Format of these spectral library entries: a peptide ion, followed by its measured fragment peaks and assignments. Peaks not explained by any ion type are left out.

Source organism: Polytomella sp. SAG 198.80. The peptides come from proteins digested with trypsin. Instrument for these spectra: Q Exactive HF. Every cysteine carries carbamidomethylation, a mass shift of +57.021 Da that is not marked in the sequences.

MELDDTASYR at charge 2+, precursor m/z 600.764
104.053:2 [immonium M] 175.119:3 [y1] 233.096:11 [a2] 261.090:10 [b2] 321.154:2 [y2-NH3]
338.182:12 [y2] 425.215:4 [y3] 496.252:6 [y4] 597.299:36 [y5] 712.326:37 [y6]
827.350:61 [y7] 940.436:100 [y8] 1051.461:6 [y9-H2O] 1069.480:32 [y9]
How sure: 0.99

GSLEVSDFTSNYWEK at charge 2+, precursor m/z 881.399
240.134:16 [b3-H2O] 387.187:18 [b4] 462.237:17 [y3] 625.294:13 [y4] 739.344:13 [y5]
826.377:22 [y6] 1074.484:44 [y8] 1189.516:14 [y9] 1276.554:100 [y10] 1375.613:26 [y11]
How sure: 0.99